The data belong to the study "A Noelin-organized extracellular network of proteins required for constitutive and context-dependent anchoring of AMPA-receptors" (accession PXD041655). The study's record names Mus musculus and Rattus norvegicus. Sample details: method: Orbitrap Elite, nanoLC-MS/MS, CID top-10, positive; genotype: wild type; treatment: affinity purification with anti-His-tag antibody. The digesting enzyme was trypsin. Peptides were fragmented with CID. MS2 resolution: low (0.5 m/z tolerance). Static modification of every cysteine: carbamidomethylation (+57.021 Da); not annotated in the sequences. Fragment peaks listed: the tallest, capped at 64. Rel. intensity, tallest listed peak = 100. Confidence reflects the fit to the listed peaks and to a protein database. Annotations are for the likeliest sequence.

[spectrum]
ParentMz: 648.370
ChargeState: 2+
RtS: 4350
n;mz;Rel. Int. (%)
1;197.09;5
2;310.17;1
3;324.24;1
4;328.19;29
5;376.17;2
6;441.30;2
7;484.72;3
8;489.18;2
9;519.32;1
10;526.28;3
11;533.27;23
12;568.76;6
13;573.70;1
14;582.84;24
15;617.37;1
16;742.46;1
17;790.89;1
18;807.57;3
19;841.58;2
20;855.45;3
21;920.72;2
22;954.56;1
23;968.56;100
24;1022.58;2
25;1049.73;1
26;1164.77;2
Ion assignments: y3 at 328.19, b3 at 376.17, y4 at 441.30, b8^2 at 484.72, b9^2 at 533.27, y10^2 or b10^2 at 582.84, b6 at 742.46, y7 at 807.57, b7 at 855.45, b8 at 968.56
Best match: MDELRPLIPVL 0.99
Mods: none; Matched intensity: 85%; Backbone bonds with an ion: 6 of 10; Observed mass: 1294.725 Da; Cleavage: one end was not made by the enzyme; Stretches of unproven order: M1-E3, R5-P6, V10-L11